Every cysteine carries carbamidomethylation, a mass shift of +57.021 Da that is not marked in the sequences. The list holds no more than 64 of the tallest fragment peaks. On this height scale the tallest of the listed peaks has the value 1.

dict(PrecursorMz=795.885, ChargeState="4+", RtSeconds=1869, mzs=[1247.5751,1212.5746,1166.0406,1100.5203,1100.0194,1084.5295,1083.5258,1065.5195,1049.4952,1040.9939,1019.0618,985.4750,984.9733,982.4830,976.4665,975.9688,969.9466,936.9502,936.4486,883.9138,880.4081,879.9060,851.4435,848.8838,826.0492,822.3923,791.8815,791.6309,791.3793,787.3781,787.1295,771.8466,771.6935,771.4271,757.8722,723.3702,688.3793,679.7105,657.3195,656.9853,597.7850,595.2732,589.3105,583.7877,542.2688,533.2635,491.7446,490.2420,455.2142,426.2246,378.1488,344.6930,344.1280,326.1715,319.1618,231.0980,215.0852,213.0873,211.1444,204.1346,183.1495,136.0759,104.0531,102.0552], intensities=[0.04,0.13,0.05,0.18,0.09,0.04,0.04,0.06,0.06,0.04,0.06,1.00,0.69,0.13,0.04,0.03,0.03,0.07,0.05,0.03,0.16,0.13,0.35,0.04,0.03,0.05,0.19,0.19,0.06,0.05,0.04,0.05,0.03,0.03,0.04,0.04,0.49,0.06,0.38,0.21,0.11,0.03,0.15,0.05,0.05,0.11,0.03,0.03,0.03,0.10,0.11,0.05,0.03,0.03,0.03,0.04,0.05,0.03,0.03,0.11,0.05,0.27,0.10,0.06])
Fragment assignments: 204.1346 (y2 +GK); 319.1618 (y3 +D); 595.2732 (y5 +EF); 723.3702 (y6 +K); 757.8722 (y12++); 822.3923 (y13++ +E); 879.9060 (y14++ +D); 936.4486 (y15++ +I); 984.9733 (y16++ +P); 656.9853 (y16+++); 1049.4952 (y17++ +E); 1100.0194 (y18++ +T); 490.2420 (b4); 589.3105 (b5 +V); 688.3793 (b6 +V); 344.6930 (b6++); 851.4435 (b7 +Y); 426.2246 (b7++); 982.4830 (b8 +M); 491.7446 (b8++); 1083.5258 (b9 +T); 542.2688 (b9++); 1212.5746 (b10 +E); 975.9688 (y16-H2O++); 976.4665 (y16-NH3++); 1065.5195 (b9-H2O); 533.2635 (b9-H2O++); 597.7850 (b10-H2O++); 791.3793 (precursor-H2O++++); 791.6309 (precursor-NH3++++); 183.1495 (int. PI-CO); 211.1444 (int. PI); 213.0873 (int. TE-H2O); 231.0980 (int. TE); 326.1715 (int. PID); 455.2142 (int. EPID); 102.0552 (immonium E); 104.0531 (immonium M); 136.0759 (immonium Y); 657.3195 (y16+++ iso1); 791.8815 (precursor-NH3++++ iso1); 880.4081 (y14++ iso1); 936.9502 (y15++ iso1); 985.4750 (y16++ iso1); 1084.5295 (b9 iso1); 1100.5203 (y18++ iso1)
Match: RGFEVVYMTEPIDEYCVQQLKEFDGK
Est. probability: 0.99
Explained intensity: 88%; Bond coverage: 15 of 25; Source protein: Heat shock protein HSP 90-beta (HSP90AB1, P08238); Location: 506-531; Protein's organism: Homo sapiens; Measured neutral mass: 3179.511 Da

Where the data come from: The sample comes from Homo sapiens. Conditions of this sample: clinical group: histologically normal; time: fetal; material: ovary; extract: basic reversed-phase peptide fractionation; method: basic reversed-phase fractionation, LTQ Orbitrap Velos; fraction: 25. Digestion: trypsin. The data were collected using HCD fragmentation.